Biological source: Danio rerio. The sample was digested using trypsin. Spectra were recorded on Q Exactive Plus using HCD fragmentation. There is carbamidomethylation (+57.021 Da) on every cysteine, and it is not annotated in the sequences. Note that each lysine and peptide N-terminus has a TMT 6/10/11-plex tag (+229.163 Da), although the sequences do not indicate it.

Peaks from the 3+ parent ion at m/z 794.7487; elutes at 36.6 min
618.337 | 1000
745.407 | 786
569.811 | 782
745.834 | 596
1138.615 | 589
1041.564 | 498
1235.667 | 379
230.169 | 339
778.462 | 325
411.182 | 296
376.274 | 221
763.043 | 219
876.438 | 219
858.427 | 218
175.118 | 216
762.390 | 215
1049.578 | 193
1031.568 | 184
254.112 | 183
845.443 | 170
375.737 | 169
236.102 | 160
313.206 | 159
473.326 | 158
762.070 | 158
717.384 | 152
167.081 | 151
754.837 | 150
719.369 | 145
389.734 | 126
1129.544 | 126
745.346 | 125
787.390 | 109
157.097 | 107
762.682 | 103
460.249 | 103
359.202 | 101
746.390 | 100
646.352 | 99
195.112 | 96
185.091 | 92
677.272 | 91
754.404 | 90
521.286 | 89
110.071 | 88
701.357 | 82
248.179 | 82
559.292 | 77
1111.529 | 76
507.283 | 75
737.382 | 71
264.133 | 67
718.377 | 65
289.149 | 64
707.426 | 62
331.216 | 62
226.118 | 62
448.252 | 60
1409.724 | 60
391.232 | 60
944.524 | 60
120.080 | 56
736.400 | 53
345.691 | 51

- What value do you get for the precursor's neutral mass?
  That works out to 2381.224 Da: (m/z − 1.00728) × 3.

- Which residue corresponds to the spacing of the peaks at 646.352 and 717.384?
  It works out to 71.032, which fits alanine (A) (residue mass 71.037).

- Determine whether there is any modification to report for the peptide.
  Yes, phosphorylation on T1.

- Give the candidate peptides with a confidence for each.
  {"T(ph)PPLSAPSSPPPVQASVTPSR": "firm"}

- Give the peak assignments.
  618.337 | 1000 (y12++)
745.407 | 786 (n/a)
569.811 | 782 (y11++)
745.834 | 596 (n/a)
1138.615 | 589 (y11)
1041.564 | 498 (y10)
1235.667 | 379 (y12)
230.169 | 339 (cleaved tag)
778.462 | 325 (b6-H3PO4)
411.182 | 296 (b1)
376.274 | 221 (n/a)
763.043 | 219 (n/a)
876.438 | 219 (b6)
858.427 | 218 (b6-H2O)
175.118 | 216 (y1)
762.390 | 215 (n/a)
1049.578 | 193 (b9-H3PO4)
1031.568 | 184 (n/a)
254.112 | 183 (n/a)
845.443 | 170 (y8)
375.737 | 169 (n/a)
236.102 | 160 (n/a)
313.206 | 159 (n/a)
473.326 | 158 (n/a)
762.070 | 158 (n/a)
717.384 | 152 (y7)
167.081 | 151 (int(PS-H2O))
754.837 | 150 (n/a)
719.369 | 145 (n/a)
389.734 | 126 (n/a)
1129.544 | 126 (b9-H2O)
745.346 | 125 (n/a)
787.390 | 109 (b5-H2O)
157.097 | 107 (int(PS-CO))
762.682 | 103 (n/a)
460.249 | 103 (y4)
359.202 | 101 (y3)
746.390 | 100 (n/a)
646.352 | 99 (y6)
195.112 | 96 (int(PP))
185.091 | 92 (int(PS))
677.272 | 91 (n/a)
754.404 | 90 (n/a)
521.286 | 89 (y10++)
110.071 | 88 (n/a)
701.357 | 82 (n/a)
248.179 | 82 (n/a)
559.292 | 77 (n/a)
1111.529 | 76 (n/a)
507.283 | 75 (n/a)
737.382 | 71 (n/a)
264.133 | 67 (n/a)
718.377 | 65 (b4)
289.149 | 64 (n/a)
707.426 | 62 (b5-H3PO4)
331.216 | 62 (n/a)
226.118 | 62 (n/a)
448.252 | 60 (n/a)
1409.724 | 60 (y14)
391.232 | 60 (int(PPPV))
944.524 | 60 (n/a)
120.080 | 56 (n/a)
736.400 | 53 (n/a)
345.691 | 51 (n/a)

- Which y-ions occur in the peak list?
  y1, y3, y4, y6, y7, y8, y10, y11, y12 and y14.

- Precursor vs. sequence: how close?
  The computed m/z is 794.7471; the error is therefore +2.0 ppm.

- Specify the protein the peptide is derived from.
  Niban apoptosis regulator 1b (niban1b, E7FC82), residues 581 to 601.

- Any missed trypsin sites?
  None present.